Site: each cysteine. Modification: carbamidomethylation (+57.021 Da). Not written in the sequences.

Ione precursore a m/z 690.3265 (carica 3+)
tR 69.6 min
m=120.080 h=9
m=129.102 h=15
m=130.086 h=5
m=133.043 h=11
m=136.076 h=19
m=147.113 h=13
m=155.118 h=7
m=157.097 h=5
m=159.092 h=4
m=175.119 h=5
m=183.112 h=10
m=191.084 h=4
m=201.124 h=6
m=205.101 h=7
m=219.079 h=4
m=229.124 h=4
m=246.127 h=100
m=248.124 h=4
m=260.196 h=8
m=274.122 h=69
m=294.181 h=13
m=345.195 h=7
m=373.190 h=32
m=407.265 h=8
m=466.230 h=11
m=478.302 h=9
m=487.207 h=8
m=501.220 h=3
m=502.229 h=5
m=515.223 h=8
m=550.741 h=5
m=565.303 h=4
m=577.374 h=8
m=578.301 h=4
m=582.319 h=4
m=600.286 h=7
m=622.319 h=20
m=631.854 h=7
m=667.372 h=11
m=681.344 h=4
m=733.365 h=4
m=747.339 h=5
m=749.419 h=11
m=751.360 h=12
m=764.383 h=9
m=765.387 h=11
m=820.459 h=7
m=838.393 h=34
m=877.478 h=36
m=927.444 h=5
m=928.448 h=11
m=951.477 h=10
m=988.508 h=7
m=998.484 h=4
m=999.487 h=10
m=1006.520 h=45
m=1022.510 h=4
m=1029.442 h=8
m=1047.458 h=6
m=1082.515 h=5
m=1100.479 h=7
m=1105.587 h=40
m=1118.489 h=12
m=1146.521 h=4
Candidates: {"YWHLSSDGTALSEGVGDFK": "secure"}
Modified residues: none | Theoretical neutral mass: 2067.9538 Da | Share of listed intensity explained: 29% | Backbone bonds with an ion: 10 of 18 | Protein: Transcobalamin-like C-terminal domain-containing protein (tcn2, A0A8C4IJE5) | Organism: Dicentrarchus labrax | Observed mass: 2067.958 Da | Order not shown by the fragments: Y1-H3, L4-T9, G16-D17
Identified fragments: 120.080 imm(F); 129.102 y1-H2O; 130.086 y1-NH3; 136.076 imm(Y); 147.113 y1; 159.092 imm(W); 294.181 y2; 466.230 y4; 487.207 b3; 515.223 b9-H2O++; 550.741 b10-H2O++; 565.303 y5; 622.319 y6; 751.360 y7; 838.393 y8; 951.477 y9; 1022.510 y10; 1029.442 b9-H2O; 1047.458 b9; 1100.479 b10-H2O; 1118.489 b10
Likely also present: CLVEGAGDVAFIK, 2+, precursor 689.85. Ions: 260.196 y2; 274.122 b2; 373.190 b3; 407.265 y3; 478.302 y4; 502.229 b4; 577.374 y5; 749.419 y7; 820.459 y8; 877.478 y9; 1006.520 y10; 1105.587 y11

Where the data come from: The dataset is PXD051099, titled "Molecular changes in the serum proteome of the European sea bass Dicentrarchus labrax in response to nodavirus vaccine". Sampled organism(s): Dicentrarchus labrax. The study characterises the serum proteome of European sea bass by shotgun proteomics and compares serum from fish vaccinated against red-spotted grouper nervous necrosis nodavirus (RGNNV) with serum from unvaccinated fish. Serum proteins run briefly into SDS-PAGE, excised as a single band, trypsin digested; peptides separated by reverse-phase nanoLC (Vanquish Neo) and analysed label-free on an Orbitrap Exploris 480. Experimental condition: material: blood serum. Enzyme: trypsin. The peptides were measured on Orbitrap Exploris 480.